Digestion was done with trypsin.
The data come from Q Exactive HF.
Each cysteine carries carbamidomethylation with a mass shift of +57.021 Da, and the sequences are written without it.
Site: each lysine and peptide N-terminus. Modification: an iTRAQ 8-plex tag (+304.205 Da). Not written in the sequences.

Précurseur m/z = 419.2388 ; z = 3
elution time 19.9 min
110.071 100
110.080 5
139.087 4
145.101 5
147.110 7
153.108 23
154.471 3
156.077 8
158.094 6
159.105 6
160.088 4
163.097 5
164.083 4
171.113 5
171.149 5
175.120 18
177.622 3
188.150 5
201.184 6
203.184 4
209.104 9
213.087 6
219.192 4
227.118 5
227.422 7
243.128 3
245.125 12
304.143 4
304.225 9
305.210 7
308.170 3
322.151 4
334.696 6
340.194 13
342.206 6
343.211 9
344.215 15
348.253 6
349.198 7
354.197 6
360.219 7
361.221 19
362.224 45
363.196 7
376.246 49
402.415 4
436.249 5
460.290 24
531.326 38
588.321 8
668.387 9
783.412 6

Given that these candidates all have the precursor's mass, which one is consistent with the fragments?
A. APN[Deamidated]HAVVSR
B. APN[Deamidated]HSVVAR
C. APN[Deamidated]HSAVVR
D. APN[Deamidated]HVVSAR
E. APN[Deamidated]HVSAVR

Choice A (APN[Deamidated]HAVVSR). Per candidate, the matched b and y ions number 10 for A, 8 for B, 8 for C, 8 for D and 8 for E.

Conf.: confident, 99%
Fragment ions: 175.12 is y1, 361.22 is y3, 460.29 is y4, 531.33 is y5, 668.39 is y6, 334.70 is y6^2+, 783.41 is y7, 376.25 is b1, 588.32 is b3, 363.20 is b4^2+, 158.09 is y1-17, 245.13 is y2-17, 343.21 is y3-18, 354.20 is b4-18^2+, 348.25 is a1, 171.11 is internal AV, 209.10 is internal HA, 213.09 is internal PN[Deamidated], 308.17 is internal HAV, 110.07 is imm(H)